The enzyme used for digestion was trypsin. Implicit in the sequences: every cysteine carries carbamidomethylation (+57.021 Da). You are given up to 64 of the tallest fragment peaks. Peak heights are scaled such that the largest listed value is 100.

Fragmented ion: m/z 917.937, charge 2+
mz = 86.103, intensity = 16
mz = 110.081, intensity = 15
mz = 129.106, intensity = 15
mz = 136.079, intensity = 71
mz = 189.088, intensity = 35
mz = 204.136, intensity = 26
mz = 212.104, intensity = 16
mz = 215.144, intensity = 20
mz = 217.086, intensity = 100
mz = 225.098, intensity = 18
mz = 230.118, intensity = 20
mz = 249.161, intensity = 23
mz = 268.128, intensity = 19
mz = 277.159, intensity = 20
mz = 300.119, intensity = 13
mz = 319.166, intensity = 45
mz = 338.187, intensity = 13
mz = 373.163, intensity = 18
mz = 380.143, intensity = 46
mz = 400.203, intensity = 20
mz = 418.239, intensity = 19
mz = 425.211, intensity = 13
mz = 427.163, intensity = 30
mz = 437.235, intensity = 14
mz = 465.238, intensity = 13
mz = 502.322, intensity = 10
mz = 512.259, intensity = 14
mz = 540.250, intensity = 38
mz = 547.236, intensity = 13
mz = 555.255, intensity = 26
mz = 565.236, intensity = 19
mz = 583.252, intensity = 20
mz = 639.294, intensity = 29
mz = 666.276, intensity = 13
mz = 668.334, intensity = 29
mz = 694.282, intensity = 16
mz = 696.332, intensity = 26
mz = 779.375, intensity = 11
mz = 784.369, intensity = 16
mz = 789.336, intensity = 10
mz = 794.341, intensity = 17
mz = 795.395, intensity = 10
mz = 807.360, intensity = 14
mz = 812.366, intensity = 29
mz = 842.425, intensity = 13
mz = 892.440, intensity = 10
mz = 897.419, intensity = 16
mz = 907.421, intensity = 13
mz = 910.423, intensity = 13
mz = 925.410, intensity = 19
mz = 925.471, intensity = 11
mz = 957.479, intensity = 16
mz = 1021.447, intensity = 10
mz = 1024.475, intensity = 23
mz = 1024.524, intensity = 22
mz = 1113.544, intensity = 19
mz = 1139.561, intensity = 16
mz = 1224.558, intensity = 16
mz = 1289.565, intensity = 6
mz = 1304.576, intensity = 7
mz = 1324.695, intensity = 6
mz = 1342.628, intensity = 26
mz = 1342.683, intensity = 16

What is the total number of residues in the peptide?
Number of residues: 17.

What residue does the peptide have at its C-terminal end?
Lysine, written K.

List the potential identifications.
  SEYITQGVDSSHIVDGK [near certain, 99%]

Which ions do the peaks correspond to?
- imm Y, 136.08
- a2, 189.09
- y2, 204.14
- b2, 217.09
- y3, 319.17
- int(SHI), 338.19
- b3, 380.14
- y4, 418.24
- int(DSSH), 427.16
- b7, 779.38
- b15-H2O^2, 807.36
- y8, 842.43
- y9, 957.48
- y11, 1113.54
- b12, 1304.58
- y13, 1342.68

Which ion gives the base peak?
Ion b2 is the peak at m/z 217.086: the first 2 residues (SE), charge 1+.

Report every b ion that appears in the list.
b2, b3, b7 and b12.

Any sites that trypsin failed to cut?
There are none.

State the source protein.
Tumor necrosis factor alpha-inducing protein (BIZ48_02855, A0A024C515, Helicobacter pylori), residues 49 to 65 (other genes whose proteins hold it: 19).